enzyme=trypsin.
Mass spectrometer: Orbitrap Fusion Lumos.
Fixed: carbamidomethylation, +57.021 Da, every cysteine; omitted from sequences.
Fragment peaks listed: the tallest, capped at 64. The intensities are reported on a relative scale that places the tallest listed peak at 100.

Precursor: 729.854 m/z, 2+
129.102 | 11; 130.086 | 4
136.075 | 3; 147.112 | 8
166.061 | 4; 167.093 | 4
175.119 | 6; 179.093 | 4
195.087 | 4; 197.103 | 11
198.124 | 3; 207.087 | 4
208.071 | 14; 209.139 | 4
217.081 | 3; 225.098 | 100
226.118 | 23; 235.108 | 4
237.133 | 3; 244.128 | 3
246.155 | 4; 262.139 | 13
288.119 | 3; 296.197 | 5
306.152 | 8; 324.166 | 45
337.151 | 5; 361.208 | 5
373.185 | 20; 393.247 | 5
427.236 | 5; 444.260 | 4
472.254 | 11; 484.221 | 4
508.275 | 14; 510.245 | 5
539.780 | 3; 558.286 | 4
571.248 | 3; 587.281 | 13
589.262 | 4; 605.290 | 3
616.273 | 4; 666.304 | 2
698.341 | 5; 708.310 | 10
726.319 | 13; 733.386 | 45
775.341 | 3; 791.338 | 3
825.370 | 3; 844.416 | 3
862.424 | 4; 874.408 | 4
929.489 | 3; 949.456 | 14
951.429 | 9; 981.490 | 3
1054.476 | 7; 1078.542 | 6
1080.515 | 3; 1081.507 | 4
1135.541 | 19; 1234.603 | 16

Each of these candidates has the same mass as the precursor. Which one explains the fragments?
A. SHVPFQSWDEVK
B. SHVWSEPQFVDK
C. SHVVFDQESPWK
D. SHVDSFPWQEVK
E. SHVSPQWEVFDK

SHVWSEPQFVDK, choice B. Matching the b and y ions to the spectrum gives 5 for A, 14 for B, 5 for C, 6 for D and 8 for E.

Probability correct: 99%
Peak assignments:
y1-18	129.102
y1-17	130.086
y1	147.112
a2	197.103
int(PQ-28)	198.124
b2-18	207.087
int(HV-28)	209.139
int(SE)	217.081
b2	225.098
int(PQ)	226.118
int(HV)	237.133
y2-18	244.128
y2	262.139
b3-18	306.152
b3	324.166
y3	361.208
int(VWS)	373.185
int(PQFV)	472.254
y4	508.275
b4	510.245
int(PQFVD)	587.281
b6-18	708.310
b6	726.319
y6	733.386
y7-18	844.416
y7	862.424
y8	949.456
b8	951.429
y9	1135.541
y10	1234.603